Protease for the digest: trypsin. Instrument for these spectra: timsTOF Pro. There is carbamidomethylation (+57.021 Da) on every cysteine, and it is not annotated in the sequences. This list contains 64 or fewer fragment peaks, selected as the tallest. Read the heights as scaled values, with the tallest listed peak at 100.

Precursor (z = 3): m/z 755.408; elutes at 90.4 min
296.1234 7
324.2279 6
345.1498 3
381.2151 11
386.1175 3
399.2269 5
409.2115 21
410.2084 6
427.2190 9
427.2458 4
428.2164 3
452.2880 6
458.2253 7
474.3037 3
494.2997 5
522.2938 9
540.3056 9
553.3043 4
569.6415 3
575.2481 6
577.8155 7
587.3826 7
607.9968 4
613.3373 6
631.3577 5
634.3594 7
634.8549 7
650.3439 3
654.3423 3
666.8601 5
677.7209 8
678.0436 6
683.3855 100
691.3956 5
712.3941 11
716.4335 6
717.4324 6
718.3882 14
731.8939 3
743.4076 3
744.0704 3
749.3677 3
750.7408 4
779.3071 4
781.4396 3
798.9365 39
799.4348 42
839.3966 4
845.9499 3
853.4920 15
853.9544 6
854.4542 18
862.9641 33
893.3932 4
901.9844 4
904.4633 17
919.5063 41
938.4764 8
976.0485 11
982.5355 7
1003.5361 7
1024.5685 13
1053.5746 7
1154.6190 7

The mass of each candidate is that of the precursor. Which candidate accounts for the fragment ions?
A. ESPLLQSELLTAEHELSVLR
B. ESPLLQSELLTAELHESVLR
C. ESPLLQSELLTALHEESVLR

ESPLLQSELLTAEHELSVLR (A).

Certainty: 0.99
Assigned peaks: b_3-H2O (296.1234); int PLL (324.2279); a_4 (399.2269); b_4-H2O (409.2115); b_4 (427.2190); y_7^2+ (427.2458); int PLLQ (452.2880); int LQSE (458.2253); y_4 (474.3037); b_5-H2O (522.2938); b_5 (540.3056); y_10^2+ (577.8155); y_5 (587.3826); y_11^2+ (634.3594); b_6-H2O (650.3439); y_18^3+ (683.3855); y_19^3+ (712.3941); y_6 (716.4335); y_14^2+ (798.9365); y_14^2+ M+1 (799.4348); y_7 (853.4920); y_15-H2O^2+ (853.9544); y_15-NH3^2+ (854.4542); y_15^2+ (862.9641); y_16^2+ (919.5063); y_17^2+ (976.0485); y_8 (982.5355); y_18^2+ (1024.5685); y_9 (1053.5746); y_10 (1154.6190)